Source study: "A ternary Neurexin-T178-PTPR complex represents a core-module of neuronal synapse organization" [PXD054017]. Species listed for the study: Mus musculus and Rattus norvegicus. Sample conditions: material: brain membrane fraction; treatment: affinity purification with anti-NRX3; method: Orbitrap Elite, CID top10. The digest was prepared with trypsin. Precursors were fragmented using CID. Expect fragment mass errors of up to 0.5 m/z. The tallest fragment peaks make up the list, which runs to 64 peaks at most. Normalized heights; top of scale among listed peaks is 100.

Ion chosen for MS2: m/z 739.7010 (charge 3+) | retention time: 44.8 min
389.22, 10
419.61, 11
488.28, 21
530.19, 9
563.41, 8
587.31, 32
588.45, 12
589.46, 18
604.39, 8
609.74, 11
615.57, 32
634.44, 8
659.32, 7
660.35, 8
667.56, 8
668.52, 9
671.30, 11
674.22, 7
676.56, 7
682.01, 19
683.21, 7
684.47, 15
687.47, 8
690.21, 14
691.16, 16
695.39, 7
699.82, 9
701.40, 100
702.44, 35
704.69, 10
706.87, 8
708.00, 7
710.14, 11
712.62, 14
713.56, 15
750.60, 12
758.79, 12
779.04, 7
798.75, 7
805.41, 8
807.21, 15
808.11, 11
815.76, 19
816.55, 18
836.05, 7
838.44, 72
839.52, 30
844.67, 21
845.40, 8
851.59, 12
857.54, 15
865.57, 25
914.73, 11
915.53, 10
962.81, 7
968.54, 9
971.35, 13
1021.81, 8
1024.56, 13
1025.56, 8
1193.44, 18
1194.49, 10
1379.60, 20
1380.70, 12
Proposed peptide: no peptide assigned
Measured neutral mass: 2216.081 Da